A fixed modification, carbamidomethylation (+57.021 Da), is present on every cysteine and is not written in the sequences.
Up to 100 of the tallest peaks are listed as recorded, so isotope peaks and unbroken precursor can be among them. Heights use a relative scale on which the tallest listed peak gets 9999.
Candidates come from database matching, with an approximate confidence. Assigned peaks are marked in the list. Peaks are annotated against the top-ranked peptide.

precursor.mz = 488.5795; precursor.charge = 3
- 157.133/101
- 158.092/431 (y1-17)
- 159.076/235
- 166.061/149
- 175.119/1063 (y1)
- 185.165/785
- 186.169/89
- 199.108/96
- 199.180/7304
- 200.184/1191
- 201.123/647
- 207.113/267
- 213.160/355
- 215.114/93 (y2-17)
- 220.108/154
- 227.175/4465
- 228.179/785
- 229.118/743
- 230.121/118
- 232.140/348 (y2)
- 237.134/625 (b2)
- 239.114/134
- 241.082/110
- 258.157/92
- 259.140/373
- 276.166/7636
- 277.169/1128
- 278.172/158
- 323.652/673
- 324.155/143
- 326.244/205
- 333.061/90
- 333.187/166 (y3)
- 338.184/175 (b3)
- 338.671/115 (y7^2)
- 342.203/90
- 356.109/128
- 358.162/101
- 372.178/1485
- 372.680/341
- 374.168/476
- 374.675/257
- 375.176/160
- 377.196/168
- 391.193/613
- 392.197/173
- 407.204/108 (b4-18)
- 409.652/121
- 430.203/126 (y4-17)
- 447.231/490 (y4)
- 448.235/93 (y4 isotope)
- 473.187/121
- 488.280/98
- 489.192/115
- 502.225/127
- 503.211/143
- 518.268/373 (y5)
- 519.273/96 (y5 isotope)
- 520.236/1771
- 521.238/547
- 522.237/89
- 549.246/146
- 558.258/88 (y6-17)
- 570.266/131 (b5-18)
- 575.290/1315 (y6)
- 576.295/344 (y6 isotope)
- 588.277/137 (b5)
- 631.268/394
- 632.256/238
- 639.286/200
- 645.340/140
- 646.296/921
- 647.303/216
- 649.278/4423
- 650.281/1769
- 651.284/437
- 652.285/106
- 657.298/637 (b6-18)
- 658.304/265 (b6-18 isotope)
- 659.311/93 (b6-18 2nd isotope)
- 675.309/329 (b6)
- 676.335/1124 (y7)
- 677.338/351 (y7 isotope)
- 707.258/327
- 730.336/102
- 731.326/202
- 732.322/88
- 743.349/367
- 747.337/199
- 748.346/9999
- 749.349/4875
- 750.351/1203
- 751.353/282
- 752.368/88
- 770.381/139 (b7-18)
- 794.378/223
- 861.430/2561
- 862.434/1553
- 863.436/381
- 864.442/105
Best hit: VHTSYSITGANTGR (90%)
Modifications: none | Mass error: +0.1 ppm | Cleavages seen: 11 of 13 | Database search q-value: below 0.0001 | Protein's organism: Ruegeria pomeroyi | Measured neutral mass: 1462.717 Da | Order not shown by the fragments: V1-H2, S4-Y5
Further peaks fit a co-eluting peptide: ILVEEDTR, 2+, precursor 487.76. Ions: b2 227.175, y2 276.166, b3 326.244, y3 391.193, y4 520.236, y5 649.278, y6 748.346, y7 861.430

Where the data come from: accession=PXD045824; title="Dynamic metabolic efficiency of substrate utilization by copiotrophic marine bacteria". The study's record names Alteromonas macleodii and Ruegeria pomeroyi DSS-3. Recorded for this sample: strain: DSS-3; material: cells; medium: acetate. The peptides come from proteins digested with trypsin. Data acquired on Orbitrap Fusion.